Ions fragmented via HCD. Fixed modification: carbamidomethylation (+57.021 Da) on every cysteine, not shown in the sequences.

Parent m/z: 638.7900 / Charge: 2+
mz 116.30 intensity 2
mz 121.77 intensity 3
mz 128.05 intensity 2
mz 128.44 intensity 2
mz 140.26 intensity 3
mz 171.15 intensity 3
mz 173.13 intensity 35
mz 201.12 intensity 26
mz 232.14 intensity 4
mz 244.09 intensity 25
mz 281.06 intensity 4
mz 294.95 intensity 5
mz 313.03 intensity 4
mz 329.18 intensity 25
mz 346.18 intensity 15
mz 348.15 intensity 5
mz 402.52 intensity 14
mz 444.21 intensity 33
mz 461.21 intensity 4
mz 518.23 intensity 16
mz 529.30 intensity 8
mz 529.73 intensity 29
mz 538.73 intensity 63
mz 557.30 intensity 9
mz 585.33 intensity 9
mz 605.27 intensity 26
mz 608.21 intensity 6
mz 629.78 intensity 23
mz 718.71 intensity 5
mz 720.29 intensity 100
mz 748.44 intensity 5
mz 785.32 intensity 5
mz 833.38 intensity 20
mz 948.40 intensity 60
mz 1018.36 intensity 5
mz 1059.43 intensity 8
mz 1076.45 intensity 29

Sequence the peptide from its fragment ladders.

Given a precursor m/z of 638.7900 and a charge of 2+, the neutral mass equals 1275.565 Da.

Beginning at water plus a proton (19.018), read the y ions from the C-terminus:
y2 232.14: +213.12 = tentatively G + R, or N + V, order unknown
y3 346.18: +114.04 = N
y4 461.21: +115.03 = D
y5 518.23: +57.02 = G
y6 605.27: +87.04 = S
y7 720.29: +115.02 = D
y8 833.38: +113.09 = L/I
y9 948.40: +115.02 = D
y10 1076.45: +128.05 = Q
Mass difference, last y ion to MH+: 200.12 = tentatively L/I + S, or T + V, order unknown

For the b series, read from the N-terminus and start from a proton (1.007):
b2 201.12: +200.11 = tentatively L/I + S, or T + V, order unknown
b3 329.18: +128.06 = Q
b4 444.21: +115.03 = D
b5 557.30: +113.09 = L/I

These steps get as far as [200.11 Da]QDLDSGDN[213.12 Da], leaving the gaps open. L stands for leucine or isoleucine, which have the same mass.

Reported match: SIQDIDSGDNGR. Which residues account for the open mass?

SI accounts for the 200.11 gap (calc. 200.116).
GR accounts for the 213.12 gap (calc. 213.123).
The peptide's calculated mass is 1275.569 Da.

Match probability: 99%
Identified fragments:
173.13	a2
201.12	b2
232.14	y2
244.09	int(QD)
329.18	b3
346.18	y3
444.21	b4
461.21	y4
518.23	y5
529.30	a5
529.73	y10-H2O++
538.73	y10++
557.30	b5
605.27	y6
629.78	precursor-H2O++
720.29	y7
833.38	y8
948.40	y9
1059.43	y10-NH3
1076.45	y10